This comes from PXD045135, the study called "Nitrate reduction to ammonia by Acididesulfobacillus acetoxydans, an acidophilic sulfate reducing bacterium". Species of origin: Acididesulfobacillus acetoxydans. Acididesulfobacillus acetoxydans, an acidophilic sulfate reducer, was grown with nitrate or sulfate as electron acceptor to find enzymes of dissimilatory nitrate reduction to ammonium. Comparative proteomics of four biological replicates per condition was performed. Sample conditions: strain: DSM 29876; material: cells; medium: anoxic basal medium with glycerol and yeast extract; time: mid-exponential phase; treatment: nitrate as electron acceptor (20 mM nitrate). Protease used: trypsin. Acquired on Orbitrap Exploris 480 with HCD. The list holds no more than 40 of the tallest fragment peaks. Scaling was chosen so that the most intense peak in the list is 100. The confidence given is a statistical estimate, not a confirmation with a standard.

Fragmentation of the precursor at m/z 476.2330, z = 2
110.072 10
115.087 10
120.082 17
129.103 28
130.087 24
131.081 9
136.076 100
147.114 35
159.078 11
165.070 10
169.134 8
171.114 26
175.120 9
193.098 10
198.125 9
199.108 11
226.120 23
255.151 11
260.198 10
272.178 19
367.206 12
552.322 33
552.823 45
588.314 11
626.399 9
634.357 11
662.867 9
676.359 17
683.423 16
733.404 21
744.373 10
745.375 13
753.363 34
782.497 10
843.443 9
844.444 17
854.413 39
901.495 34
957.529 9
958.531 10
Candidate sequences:
#1 PTFQEAMK, probability 45%
#2 something unlisted, probability 55%
Observed mass: 950.451 Da
Peak labels:
| m/z | ion |
|---|---|
| 147.114 | y1 |
| 753.363 | y6 |
| 854.413 | y7 |
| 199.108 | b2 |
| 129.103 | y1-H2O |
| 130.087 | y1-NH3 |
| 171.114 | a2 |
| 120.082 | imm F |